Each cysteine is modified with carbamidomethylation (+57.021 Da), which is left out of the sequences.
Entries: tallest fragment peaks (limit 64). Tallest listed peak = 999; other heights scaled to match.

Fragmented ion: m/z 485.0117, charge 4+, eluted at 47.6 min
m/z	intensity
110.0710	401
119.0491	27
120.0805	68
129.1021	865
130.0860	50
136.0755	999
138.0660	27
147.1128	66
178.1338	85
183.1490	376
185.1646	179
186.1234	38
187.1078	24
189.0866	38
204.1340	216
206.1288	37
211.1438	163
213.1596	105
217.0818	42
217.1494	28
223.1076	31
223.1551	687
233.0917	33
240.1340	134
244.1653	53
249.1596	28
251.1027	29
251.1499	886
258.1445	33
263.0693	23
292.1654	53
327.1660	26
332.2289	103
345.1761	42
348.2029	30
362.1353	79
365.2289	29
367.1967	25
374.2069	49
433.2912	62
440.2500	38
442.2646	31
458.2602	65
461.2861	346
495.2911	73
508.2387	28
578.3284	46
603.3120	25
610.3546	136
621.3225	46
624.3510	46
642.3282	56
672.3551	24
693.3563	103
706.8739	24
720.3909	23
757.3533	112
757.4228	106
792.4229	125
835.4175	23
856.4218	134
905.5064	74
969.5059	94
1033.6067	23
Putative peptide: HLPIYSEKIVDM[Oxidation]YKGK - 99%
Modified residues: oxidation on M12; Error: +2.5 ppm; Share of listed intensity explained: 89%; Taxon: Homo sapiens; Residues the ladder does not order: H1-L2, S6-K8
Identified fragments: imm(H) = 110.0710, y1-H2O = 129.1021, y1-NH3 = 130.0860, imm(Y) = 136.0755, y1 = 147.1128, int(LP-CO) = 183.1490, int(IV-CO) = 185.1646, y2-H2O = 186.1234, y2-NH3 = 187.1078, int(SE-CO) = 189.0866, y2 = 204.1340, int(LP) = 211.1438, int(IV) = 213.1596, int(SE) = 217.0818, int(YS-CO) = 223.1076, a2 = 223.1551, int(YS-H2O) = 233.0917, int(EK-H2O) = 240.1340, int(YS) = 251.1027, b2 = 251.1499, int(EK) = 258.1445, int(DM[Oxidation]) = 263.0693, int(YK) = 292.1654, int(SEK-H2O) = 327.1660, y3 = 332.2289, int(SEK) = 345.1761, b3 = 348.2029, int(VDM[Oxidation]) = 362.1353, int(PIY) = 374.2069, a4 = 433.2912, int(SEKI) = 458.2602, b4 = 461.2861, y4 = 495.2911, int(YSEK) = 508.2387, y5-CH4SO = 578.3284, b5 = 624.3510, y5 = 642.3282, y6-CH4SO = 693.3563, y6 = 757.3533, y7-CH4SO = 792.4229, y7 = 856.4218, y8-CH4SO = 905.5064, y8 = 969.5059, y9-CH4SO = 1033.6067

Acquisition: Organism of origin: Homo sapiens. Sample details: clinical group: histologically normal; time: adult; material: rectum; extract: basic reversed-phase peptide fractionation; method: basic reversed-phase fractionation, LTQ Orbitrap Elite; fraction: 21. The enzyme used for digestion was trypsin. Fragmentation type: HCD.